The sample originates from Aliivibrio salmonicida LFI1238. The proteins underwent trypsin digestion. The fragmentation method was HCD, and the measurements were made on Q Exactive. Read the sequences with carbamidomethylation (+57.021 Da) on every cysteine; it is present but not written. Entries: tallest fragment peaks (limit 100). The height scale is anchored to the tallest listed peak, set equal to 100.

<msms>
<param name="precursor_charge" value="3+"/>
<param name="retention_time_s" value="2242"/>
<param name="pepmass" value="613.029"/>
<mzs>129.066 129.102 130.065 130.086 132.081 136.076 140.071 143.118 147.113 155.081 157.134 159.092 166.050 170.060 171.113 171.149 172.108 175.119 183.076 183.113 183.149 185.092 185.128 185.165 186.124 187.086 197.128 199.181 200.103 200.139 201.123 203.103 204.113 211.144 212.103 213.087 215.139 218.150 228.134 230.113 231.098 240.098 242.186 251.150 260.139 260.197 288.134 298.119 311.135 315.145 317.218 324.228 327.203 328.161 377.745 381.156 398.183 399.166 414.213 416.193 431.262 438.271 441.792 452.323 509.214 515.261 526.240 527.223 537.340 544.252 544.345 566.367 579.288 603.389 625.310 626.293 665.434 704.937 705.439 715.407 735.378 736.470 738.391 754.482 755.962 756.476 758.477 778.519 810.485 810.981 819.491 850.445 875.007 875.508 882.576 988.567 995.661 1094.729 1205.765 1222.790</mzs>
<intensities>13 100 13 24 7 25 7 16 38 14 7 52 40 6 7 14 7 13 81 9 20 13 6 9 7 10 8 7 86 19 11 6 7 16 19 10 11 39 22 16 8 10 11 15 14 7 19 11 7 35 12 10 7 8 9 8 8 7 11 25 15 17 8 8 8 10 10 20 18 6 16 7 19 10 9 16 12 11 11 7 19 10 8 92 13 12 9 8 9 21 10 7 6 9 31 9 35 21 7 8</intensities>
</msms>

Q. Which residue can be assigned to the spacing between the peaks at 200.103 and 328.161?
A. Gap 128.058: glutamine (Q), residue mass 128.059.

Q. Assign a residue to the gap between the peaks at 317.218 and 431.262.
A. Gap 114.044: asparagine (N), residue mass 114.043.

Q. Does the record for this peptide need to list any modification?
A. Nope.

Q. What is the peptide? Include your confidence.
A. AQQTWQVIKPILNVAK (99%)

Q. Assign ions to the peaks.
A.
ion	m/z
y1-H2O	129.102
y1-NH3	130.086
internal-VA-CO	143.118
y1	147.113
W immonium	159.092
internal-VA	171.113
a2	172.108
b2-NH3	183.076
internal-PI-CO	183.149
b2	200.103
y2-H2O	200.139
y2-NH3	201.123
internal-PI	211.144
internal-QT-H2O	212.103
y2	218.150
internal-QV	228.134
internal-QT	230.113
internal-IK	242.186
internal-TW-CO	260.139
internal-TW	288.134
b3-NH3	311.135
internal-WQ	315.145
y3	317.218
internal-PIL	324.228
internal-LNV	327.203
b3	328.161
y7++	377.745
internal-QTW-H2O	398.183
internal-WQV	414.213
internal-QTW	416.193
y4	431.262
internal-PILN	438.271
y8++	441.792
internal-IKPI	452.323
internal-TWQV	515.261
internal-PILNV	537.340
internal-QQTW	544.252
y5	544.345
y11-NH3++	603.389
y12++	704.937
y12++ isotope	705.439
y7	754.482
y14-H2O++	810.485
y14-NH3++	810.981
y14++	819.491
y15-NH3++	875.007
y15-NH3++ isotope	875.508
y8	882.576
y9	995.661
y10	1094.729
y11-NH3	1205.765
y11	1222.790